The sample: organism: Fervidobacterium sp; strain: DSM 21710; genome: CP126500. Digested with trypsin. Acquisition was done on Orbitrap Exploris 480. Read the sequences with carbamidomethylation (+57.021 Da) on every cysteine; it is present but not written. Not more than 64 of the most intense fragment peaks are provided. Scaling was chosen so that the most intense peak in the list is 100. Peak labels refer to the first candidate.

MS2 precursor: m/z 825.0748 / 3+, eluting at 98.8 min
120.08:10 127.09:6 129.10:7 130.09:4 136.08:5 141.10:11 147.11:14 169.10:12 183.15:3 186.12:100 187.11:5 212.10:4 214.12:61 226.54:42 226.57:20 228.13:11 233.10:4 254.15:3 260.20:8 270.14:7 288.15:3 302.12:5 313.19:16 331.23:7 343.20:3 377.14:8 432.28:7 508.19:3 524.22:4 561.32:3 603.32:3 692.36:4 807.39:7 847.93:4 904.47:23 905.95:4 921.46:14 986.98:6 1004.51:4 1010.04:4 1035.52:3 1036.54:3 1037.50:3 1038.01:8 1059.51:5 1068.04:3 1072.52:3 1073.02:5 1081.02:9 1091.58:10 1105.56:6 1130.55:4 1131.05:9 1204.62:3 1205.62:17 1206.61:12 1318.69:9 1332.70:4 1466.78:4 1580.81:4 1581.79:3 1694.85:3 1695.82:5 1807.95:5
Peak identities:
- 147.11: y1 +K
- 260.20: y2 +I
- 331.23: y3 +A
- 432.28: y4 +T
- 561.32: y5 +E
- 692.36: y6 +M
- 807.39: y7 +D
- 1091.58: y10 +GKV
- 1205.62: y11 +N
- 603.32: y11 2+
- 1318.69: y12 +I
- 1580.81: y14 +DF
- 1694.85: y15 +N
- 847.93: y15 2+
- 921.46: y16 2+ +F
- 986.98: y17 2+ +M
- 1037.50: y18 2+ +T
- 1081.02: y19 2+ +S
- 1130.55: y20 2+ +V
- 214.12: b2 +NV
- 313.19: b3 +V
- 129.10: y1-H2O
- 130.09: y1-NH3
- 1072.52: y19-NH3 2+
- 186.12: a2
- 169.10: internal-VS-H2O
- 187.11: internal-VS
- 228.13: internal-IN
- 233.10: internal-TM
- 270.14: internal-VST-H2O
- 288.15: internal-VST
- 377.14: internal-FND
- 508.19: internal-MFND
- 524.22: internal-FNDF
- 120.08: imm(F)
- 1073.02: y19-NH3 2+ M+1
- 1131.05: y20 2+ M+1
Sequence: NVVSTMFNDFINGKVDMETAIK, 99%
Share of listed intensity explained: 67%
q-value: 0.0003
Residues whose order the peaks leave open: N1-V2, D9-F10, G13-V15